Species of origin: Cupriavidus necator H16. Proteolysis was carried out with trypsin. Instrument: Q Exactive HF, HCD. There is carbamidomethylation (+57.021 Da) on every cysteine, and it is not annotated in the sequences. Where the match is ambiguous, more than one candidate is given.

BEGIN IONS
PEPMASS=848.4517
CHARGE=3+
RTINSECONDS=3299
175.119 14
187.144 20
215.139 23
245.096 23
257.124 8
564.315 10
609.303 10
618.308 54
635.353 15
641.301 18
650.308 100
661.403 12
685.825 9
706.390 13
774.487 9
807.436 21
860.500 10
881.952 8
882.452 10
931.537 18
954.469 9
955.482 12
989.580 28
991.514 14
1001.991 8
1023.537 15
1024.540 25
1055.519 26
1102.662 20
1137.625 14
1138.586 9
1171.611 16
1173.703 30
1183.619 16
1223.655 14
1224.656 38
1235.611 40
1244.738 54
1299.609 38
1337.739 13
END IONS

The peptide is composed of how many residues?
Number of residues: 23.

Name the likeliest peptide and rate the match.
TLVPHLLTNLAAPM(ox)TM(ox)TAAFLER (high)

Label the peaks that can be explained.
- y1, 175.119
- a2, 187.144
- b2, 215.139
- int. PM(ox), 245.096
- y4, 564.315
- y11-CH4SO(2+), 618.308
- y5, 635.353
- y11-H2O(2+), 641.301
- y11(2+), 650.308
- b6, 661.403
- y12(2+), 685.825
- y6, 706.390
- b7, 774.487
- y7, 807.436
- y8, 954.469
- b9, 989.580
- y9, 1055.519
- b10, 1102.662
- b11, 1173.703
- y11-CH4SO, 1235.611
- b12, 1244.738
- y11, 1299.609

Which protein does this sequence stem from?
Dehydrogenase, related to short-chain alcohol dehydrogenases (H16_A1168, Q0KCG2), residues 107 to 129.

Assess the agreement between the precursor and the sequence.
The error is +1.8 ppm, given a calculated m/z of 848.4502.